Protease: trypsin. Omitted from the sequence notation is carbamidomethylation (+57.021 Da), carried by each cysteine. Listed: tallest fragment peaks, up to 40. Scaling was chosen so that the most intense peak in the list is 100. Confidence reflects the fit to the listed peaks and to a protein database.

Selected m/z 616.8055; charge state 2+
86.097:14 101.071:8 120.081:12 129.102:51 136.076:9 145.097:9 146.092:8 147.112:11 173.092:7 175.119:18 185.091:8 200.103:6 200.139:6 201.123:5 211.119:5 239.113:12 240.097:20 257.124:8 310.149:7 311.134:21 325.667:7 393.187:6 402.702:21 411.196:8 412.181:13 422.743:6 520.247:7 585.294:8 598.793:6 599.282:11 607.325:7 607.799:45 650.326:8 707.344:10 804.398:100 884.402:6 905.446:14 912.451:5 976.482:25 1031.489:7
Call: QQATPGPAYSGR 99%
Modified residues: none; Molecular formula: C52H81N17O18; Calculated mass: 1231.5945 Da; Mass error: +1.5 ppm; Backbone bonds with an ion: 6 of 11; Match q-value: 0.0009; Stretches of unproven order: P7-G11
Fragment annotation: 101.071 (a1); 136.076 (immonium Y); 145.097 (internal AT-CO); 173.092 (internal AT); 175.119 (y1); 200.103 (internal QA); 239.113 (b2-H2O); 240.097 (b2-NH3); 257.124 (b2); 310.149 (b3-H2O); 311.134 (b3-NH3); 325.667 (y6++); 402.702 (y8++); 411.196 (b4-H2O); 412.181 (b4-NH3); 607.799 (parent-H2O++); 650.326 (y6); 707.344 (y7); 804.398 (y8); 905.446 (y9); 976.482 (y10)